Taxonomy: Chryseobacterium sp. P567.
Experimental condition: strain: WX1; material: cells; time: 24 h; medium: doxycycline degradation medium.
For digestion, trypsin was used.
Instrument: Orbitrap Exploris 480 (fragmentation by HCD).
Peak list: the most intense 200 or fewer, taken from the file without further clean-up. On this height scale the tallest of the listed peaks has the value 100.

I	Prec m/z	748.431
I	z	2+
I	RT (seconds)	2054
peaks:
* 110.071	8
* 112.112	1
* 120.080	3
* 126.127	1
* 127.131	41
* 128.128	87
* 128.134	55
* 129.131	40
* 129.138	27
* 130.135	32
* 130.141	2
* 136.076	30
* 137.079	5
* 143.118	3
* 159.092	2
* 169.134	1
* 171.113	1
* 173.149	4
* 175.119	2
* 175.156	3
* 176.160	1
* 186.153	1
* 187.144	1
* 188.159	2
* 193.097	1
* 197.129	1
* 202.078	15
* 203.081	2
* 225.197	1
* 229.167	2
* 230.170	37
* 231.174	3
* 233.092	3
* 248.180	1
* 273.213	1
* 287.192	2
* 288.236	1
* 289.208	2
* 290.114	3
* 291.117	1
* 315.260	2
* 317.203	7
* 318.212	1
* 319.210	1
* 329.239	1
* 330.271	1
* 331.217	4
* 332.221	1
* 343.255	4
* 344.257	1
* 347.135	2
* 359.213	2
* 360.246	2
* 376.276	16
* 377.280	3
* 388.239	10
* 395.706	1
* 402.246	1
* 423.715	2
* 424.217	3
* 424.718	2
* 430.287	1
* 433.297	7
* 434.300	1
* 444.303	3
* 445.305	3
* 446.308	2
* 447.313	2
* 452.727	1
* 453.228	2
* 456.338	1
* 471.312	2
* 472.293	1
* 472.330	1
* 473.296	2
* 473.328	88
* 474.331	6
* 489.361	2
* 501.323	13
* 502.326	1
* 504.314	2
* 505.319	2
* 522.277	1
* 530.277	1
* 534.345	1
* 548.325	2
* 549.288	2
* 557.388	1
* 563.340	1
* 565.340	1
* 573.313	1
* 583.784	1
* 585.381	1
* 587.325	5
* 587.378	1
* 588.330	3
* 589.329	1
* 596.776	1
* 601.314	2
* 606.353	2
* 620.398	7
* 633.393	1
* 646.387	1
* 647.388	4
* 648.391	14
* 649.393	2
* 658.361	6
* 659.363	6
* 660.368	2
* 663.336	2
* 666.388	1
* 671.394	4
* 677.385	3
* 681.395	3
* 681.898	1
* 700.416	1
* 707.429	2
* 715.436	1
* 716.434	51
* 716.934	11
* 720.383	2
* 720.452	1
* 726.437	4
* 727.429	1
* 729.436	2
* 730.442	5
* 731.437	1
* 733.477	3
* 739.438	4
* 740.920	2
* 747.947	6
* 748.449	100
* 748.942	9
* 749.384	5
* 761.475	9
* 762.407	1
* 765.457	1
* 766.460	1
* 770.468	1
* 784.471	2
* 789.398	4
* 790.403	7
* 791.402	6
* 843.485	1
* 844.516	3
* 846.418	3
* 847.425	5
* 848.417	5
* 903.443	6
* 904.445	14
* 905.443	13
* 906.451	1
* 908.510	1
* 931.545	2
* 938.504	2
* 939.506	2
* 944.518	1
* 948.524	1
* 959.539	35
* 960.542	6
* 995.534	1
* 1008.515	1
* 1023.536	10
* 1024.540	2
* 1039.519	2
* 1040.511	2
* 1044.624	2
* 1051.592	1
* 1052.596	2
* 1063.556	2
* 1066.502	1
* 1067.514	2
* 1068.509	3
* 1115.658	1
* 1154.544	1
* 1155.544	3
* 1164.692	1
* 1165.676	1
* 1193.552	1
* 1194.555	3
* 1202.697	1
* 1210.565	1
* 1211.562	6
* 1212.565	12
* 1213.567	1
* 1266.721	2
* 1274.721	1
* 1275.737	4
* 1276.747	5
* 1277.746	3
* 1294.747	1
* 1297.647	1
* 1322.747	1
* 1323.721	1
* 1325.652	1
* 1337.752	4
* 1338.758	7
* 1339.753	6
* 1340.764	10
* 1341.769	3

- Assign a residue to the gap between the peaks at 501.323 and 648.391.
  The gap comes to 147.068. The residue that fits is phenylalanine (F), residue mass 147.068.

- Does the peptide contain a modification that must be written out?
  Yes, record a TMT 6/10/11-plex tag on the N-terminus, oxidation on M6 and a TMT 6/10/11-plex tag on K9.

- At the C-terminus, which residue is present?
  Lysine (K).

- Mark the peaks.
  y1 +K[+229.1629] 376.276, y2 +P 473.328, y6 995.534, b1 +[+229.1629]-S 317.203, b2 +A 388.239, b3 +L 501.323, b4 +F 648.391, b5 +L 761.475, b6 +M[+15.9949] 908.510, b7 +D 1023.536, y4-CH4SO 671.394, y5-CH4SO 784.471, y6-CH4SO 931.545, y7-CH4SO 1044.624, y8-CH4SO 1115.658, b6-CH4SO 844.516, b7-CH4SO 959.539, a1 289.208, a2 360.246, a4 620.398, a5 733.477, p-CH4SO^2+ 716.434, immonium F 120.080, tag ion 230.170, tag reporter 126.127, tag reporter 127.131, tag reporter 128.128, tag reporter 128.134, tag reporter 129.131, tag reporter 129.138, tag reporter 130.135, tag reporter 130.141, tag ion isotope 231.174, y1 isotope 377.280, y2 isotope 474.331, b3 isotope 502.326, b4 isotope 649.393, p-CH4SO^2+ isotope 716.934, b7-CH4SO isotope 960.542, b7 isotope 1024.540

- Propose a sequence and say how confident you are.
  [+229.1629]-SALFLM[+15.9949]DPK[+229.1629]
Est. probability: 0.98

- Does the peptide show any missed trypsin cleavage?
  No missed sites.

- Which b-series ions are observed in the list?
  b1, b2, b3, b4, b5, b6 and b7.

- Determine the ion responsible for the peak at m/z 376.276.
  m/z 376.276 is y1: the last residue (K), charge 1+.

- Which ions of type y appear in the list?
  y1, y2 and y6.